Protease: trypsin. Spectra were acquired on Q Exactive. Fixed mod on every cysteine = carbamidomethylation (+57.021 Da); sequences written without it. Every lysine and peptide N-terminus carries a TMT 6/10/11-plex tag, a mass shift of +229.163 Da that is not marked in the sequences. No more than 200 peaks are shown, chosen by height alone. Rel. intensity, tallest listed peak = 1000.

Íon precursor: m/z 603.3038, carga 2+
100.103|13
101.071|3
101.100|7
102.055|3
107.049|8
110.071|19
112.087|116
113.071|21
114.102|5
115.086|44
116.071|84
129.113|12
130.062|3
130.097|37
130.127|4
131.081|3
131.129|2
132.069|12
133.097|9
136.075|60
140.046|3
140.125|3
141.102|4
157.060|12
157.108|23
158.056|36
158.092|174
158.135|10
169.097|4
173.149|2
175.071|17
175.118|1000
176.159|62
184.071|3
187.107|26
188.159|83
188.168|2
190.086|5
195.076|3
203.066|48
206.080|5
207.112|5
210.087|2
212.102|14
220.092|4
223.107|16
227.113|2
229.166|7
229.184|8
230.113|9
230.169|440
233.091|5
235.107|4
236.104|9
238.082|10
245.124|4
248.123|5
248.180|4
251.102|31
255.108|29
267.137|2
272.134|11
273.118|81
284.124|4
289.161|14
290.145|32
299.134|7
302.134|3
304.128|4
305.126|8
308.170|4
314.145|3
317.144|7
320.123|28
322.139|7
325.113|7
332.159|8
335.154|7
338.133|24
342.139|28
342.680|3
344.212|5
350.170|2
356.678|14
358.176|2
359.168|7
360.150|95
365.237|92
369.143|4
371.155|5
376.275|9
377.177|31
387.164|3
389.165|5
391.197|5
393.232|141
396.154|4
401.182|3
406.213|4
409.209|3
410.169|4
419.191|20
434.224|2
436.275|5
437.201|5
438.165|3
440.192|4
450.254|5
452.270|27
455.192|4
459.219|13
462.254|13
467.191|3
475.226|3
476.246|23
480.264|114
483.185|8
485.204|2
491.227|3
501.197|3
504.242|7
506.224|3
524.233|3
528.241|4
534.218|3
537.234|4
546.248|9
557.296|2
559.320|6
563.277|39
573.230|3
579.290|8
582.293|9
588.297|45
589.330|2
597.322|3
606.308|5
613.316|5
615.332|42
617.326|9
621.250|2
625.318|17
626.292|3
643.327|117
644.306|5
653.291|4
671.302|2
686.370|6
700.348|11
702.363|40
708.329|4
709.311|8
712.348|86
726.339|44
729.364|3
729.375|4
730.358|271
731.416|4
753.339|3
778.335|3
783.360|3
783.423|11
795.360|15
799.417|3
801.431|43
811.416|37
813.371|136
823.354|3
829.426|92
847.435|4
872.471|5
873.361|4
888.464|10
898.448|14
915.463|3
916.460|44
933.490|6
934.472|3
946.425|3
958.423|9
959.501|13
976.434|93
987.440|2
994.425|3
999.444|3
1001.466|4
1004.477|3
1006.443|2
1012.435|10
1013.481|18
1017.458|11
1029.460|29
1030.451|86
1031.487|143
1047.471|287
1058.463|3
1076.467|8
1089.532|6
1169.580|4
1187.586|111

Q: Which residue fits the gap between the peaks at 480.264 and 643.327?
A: The gap equals 163.063 and corresponds to tyrosine (Y), which has a residue mass of 163.063.

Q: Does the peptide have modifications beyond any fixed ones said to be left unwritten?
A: Negative.

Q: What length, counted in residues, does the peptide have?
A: Peptide length = 8 residues.

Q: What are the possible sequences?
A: YSYSVSDR
Certainty: 99%
Not ruled out: nothing close

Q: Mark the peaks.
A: y1 +R 175.118; y2 +D 290.145; y3 +S 377.177; y4 +V 476.246; y5 +S 563.277; y6 +Y 726.339; y7 +S 813.371; b1 +Y 393.232; b2 +S 480.264; b3 +Y 643.327; b4 +S 730.358; b5 +V 829.426; b6 +S 916.460; b7 +D 1031.487; y1-H2O 157.108; y1-NH3 158.092; y2-H2O 272.134; y2-NH3 273.118; y3-H2O 359.168; y3-NH3 360.150; y4-NH3 459.219; y4-NH3^2 230.113; y5-NH3 546.248; y6-H2O 708.329; y6-NH3 709.311; y7-H2O 795.360; b2-H2O 462.254; b3-H2O 625.318; b4-H2O 712.348; b5-H2O 811.416; b6-H2O 898.448; b7-H2O 1013.481; a1 365.237; a2 452.270; a3 615.332; a4 702.363; a5 801.431; a6 888.464; int(SV-H2O) 169.097; int(SD-CO) 175.071; int(SV) 187.107; int(SD) 203.066; int(SY-CO) 223.107; int(SY-H2O) 233.091; int(SY) 251.102; int(VSD-H2O) 284.124; int(VSD) 302.134; int(SYS-H2O) 320.123; int(YSV-H2O) 332.159; int(SYS) 338.133; int(YSV) 350.170; int(SVSD) 389.165; int(SYSV) 437.201; immonium R-NH3 112.087; immonium R 129.113; immonium Y 136.075; cleaved tag 230.169

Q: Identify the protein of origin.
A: Phospholipase A2-like central domain-containing protein (NEMVEDRAFT_v1g29089, A7RYD8), residues 60 to 67.

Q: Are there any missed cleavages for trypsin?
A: It has none.

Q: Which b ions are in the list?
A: b1, b2, b3, b4, b5, b6 and b7.